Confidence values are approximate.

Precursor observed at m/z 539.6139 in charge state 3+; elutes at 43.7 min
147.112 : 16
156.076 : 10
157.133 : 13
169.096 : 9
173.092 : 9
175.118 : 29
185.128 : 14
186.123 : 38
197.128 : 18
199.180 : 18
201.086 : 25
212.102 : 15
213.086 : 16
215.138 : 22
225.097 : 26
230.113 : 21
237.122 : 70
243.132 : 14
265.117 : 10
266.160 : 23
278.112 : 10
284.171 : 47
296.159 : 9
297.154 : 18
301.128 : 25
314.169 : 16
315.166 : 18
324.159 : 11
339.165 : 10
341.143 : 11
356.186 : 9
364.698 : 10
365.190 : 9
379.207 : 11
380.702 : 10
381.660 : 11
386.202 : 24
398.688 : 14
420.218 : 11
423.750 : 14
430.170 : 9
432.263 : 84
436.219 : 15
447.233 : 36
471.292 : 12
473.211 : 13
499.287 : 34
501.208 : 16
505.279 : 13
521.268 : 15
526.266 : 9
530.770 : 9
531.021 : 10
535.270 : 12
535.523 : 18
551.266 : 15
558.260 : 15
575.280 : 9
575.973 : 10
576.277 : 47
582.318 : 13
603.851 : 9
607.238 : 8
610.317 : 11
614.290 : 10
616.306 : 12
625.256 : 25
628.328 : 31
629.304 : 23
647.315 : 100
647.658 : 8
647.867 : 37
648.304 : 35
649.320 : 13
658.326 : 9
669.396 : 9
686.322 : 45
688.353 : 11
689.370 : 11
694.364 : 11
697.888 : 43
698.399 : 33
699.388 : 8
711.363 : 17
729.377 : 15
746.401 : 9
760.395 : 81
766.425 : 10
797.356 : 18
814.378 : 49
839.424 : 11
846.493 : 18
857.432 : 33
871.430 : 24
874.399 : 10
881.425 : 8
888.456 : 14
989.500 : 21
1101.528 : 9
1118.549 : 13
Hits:
- GKEAIETQLAEYHK, almost certain, 99%
Monoisotopic mass: 1615.8206 Da
Explained intensity: 44%
Protein match: Kinetochore protein NDC80 homolog (NDC80, O14777)
Position in protein: 404-417
Order taken from the database: G1-K2
Fragment ions: y1 147.11, b2-17 169.10, b2 186.12, y2-18 266.16, y2 284.17, internal EAI-18 296.16, b3-18 297.15, internal EAI 314.17, b3 315.17, y5^2 324.16, b7-18^2 356.19, b7^2 365.19, y6^2 380.70, b4 386.20, b8-18^2 420.22, internal EYH 430.17, y7-17^2 436.22, y3 447.23, a5 471.29, b5 499.29, internal AEYH 501.21, y9-17^2 551.27, y4-18 558.26, y4 576.28, b6-18 610.32, b6 628.33, y5-18 629.30, y5 647.32, b12-18^2 658.33, b7-18 711.36, b7 729.38, y6 760.40, b8-18 839.42, b8 857.43, y7-17 871.43, y7 888.46, y8 989.50, y9-17 1101.53, y9 1118.55

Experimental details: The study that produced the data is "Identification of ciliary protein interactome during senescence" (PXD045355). Sample species: Homo sapiens. Sample details: strain: RPTEC/TERT1; material: renal proximal tubular epithelial cells; genotype: APEX2 only; extract: streptavidin enrichment of biotinylated proteins. The digesting enzyme was trypsin. The experiment used Q Exactive as its mass spectrometer.